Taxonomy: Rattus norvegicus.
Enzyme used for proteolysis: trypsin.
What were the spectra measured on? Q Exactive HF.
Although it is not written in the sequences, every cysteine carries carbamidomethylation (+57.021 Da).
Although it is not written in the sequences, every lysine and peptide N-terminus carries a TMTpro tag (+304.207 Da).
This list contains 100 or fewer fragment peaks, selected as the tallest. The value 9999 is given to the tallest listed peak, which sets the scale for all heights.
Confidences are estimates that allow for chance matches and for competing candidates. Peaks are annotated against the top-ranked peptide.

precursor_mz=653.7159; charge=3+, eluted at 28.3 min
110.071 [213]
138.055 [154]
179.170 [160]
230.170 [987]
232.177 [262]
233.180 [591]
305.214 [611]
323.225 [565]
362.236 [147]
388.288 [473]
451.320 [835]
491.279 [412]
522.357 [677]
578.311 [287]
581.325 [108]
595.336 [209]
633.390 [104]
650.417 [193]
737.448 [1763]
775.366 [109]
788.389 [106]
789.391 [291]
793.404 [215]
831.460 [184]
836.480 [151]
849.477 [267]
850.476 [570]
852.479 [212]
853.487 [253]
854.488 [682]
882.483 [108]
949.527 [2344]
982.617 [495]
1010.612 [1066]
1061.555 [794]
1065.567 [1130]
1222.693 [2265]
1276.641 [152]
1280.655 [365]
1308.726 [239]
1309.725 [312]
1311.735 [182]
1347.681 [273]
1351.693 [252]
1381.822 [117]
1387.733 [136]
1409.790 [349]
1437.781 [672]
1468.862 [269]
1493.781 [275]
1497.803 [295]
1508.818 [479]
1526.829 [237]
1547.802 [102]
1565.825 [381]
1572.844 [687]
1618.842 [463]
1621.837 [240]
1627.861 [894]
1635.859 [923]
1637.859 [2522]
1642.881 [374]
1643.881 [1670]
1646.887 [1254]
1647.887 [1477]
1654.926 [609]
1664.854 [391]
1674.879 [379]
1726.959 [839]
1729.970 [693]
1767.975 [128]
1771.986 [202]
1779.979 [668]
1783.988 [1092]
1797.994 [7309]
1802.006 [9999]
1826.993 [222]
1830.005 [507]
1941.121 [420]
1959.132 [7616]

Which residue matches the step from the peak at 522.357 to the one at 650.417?
A difference of 128.060 is observed; it matches glutamine (Q), residue mass 128.059.

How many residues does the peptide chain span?
The peptide has 10 residues.

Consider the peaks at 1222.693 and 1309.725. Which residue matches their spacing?
The match is serine (S): gap 87.032, residue mass 87.032.

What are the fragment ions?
{"y1+": 451.320, "y2+": 522.357, "y3+": 650.417, "y4+": 737.448, "y5+": 852.479, "y6+": 949.527, "y7+": 1381.822, "y8+": 1468.862, "b1+": 362.236, "b2+": 491.279, "b3+": 578.311, "b4+": 1010.612, "b6+": 1222.693, "b7+": 1309.725, "b8+": 1437.781, "b9+": 1508.818, "y3-NH3+": 633.390, "a4+": 982.617, "a8+": 1409.790, "precursor+": 1959.132, "tag ion": 305.214}

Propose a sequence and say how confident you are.
* GESKPDSQAK (near certain, 99%)